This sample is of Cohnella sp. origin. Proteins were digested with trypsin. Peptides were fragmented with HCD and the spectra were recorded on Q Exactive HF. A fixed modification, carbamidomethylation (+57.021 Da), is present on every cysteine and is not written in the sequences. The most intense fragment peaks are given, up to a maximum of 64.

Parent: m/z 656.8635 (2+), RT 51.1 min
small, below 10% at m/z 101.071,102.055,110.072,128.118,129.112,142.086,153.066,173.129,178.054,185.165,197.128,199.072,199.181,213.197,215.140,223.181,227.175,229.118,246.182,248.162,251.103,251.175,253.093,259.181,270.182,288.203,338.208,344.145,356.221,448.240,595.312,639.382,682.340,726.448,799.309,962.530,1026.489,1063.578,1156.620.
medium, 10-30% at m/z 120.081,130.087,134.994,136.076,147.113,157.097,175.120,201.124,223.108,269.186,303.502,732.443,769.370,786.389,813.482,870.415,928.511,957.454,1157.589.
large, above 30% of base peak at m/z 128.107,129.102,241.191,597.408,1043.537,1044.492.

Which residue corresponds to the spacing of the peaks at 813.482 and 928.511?
That is a gap of 115.029, so it matches aspartate (D) (residue mass 115.027).

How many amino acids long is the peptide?
The peptide is 12 residues long.

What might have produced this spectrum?
GVIDDSEPVLLR - 0.99

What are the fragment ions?
175.120 (y1), 288.203 (y2), 597.408 (y5), 726.448 (y6), 813.482 (y7), 928.511 (y8), 1043.537 (y9), 1156.620 (y10), 157.097 (b2), 270.182 (b3), 129.102 (a2), 344.145 (int(IDD)), 102.055 (E immonium), 129.112 (R immonium)